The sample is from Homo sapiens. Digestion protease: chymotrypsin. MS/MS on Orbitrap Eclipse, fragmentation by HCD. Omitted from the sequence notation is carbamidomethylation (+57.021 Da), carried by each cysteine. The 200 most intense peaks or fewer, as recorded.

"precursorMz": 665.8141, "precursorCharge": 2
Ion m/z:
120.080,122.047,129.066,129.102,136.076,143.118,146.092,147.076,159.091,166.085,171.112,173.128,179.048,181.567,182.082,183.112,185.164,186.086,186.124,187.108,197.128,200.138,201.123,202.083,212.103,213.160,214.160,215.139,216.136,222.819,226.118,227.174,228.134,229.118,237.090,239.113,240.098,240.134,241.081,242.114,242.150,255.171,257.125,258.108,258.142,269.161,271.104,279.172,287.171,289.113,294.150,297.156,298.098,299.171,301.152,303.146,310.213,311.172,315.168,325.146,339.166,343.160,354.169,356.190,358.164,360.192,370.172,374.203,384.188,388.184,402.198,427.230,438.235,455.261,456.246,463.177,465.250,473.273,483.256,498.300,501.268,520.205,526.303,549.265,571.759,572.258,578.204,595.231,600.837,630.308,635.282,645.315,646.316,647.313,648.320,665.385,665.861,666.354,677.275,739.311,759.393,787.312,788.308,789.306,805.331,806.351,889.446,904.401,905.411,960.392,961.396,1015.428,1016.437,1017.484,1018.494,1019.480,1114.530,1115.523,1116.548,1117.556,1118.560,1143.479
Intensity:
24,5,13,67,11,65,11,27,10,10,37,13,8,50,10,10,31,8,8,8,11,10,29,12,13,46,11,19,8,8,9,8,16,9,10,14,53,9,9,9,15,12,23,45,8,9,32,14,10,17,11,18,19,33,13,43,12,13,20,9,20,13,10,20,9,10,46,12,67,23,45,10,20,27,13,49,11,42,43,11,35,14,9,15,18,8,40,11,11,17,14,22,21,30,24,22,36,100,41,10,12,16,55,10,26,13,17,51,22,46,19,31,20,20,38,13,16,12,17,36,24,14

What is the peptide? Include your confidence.
GLQQVQVDCHF 0.99

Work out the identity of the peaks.
imm F = 120.080 | a2+ = 143.118 | y1+ = 166.085 | b2+ = 171.112 | b3+ = 299.171 | y2+ = 303.146 | int(QVD) = 343.160 | b4+ = 427.230 | int(QVQV) = 455.261 | y3+ = 463.177 | a5+ = 498.300 | b5+ = 526.303 | y9-H2O++ = 571.759 | y9-H2O++ isotope = 572.258 | y4+ = 578.204 | y5+ = 677.275 | y6-H2O+ = 787.312 | y6-NH3+ = 788.308 | y6-NH3+ isotope = 789.306 | y6+ = 805.331 | y7+ = 904.401 | y7+ isotope = 905.411 | y8-NH3+ = 1015.428 | y8-NH3+ isotope = 1016.437 | y9-NH3+ = 1143.479

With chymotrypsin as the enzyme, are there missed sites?
After L2; 1 in total.